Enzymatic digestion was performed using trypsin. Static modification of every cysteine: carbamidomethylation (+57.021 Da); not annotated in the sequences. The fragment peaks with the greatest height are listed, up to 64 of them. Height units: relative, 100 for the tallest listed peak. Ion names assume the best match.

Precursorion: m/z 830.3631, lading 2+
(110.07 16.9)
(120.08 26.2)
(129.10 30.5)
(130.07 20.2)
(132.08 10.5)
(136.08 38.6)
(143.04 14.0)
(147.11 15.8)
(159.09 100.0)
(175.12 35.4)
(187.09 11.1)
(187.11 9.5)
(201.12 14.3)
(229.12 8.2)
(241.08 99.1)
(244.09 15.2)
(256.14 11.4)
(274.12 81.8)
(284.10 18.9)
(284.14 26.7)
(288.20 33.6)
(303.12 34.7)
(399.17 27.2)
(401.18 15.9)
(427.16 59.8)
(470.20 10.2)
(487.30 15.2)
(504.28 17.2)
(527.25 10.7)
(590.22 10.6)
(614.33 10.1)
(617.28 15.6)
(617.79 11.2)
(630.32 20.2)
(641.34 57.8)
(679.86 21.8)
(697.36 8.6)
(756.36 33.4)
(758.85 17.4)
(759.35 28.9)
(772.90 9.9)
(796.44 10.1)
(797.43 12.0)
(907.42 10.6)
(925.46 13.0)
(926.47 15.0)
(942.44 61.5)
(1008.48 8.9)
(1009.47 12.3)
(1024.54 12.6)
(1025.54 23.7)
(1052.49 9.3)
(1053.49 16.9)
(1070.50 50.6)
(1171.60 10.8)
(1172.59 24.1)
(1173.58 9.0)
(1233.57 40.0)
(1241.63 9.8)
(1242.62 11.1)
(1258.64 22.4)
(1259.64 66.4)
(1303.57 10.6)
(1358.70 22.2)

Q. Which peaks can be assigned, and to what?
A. 110.07 immonium H, 136.08 immonium Y, 159.09 immonium W, 175.12 y(1), 241.08 b(2), 256.14 int(PW-CO), 284.14 int(PW), 288.20 y(2), 399.17 a(3), 427.16 b(3), 504.28 y(4), 590.22 b(4), 617.28 y(9)(2+), 641.34 y(5), 756.36 y(6), 758.85 y(11)(2+), 759.35 y(11)(2+) M+1, 942.44 y(7), 1052.49 y(8)-H2O, 1070.50 y(8), 1233.57 y(9)

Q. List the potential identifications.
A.
1. [+27.9949]-DPWYQWDHSELR (confidence 0.85)

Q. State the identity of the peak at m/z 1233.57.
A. Ion: y(9). m/z: 1233.57. Corresponds to the last 9 residues (YQWDHSELR), charge 1+.

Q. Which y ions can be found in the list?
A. y1, y2, y4, y5, y6, y7, y8, y9 and y11.

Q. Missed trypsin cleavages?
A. It has none.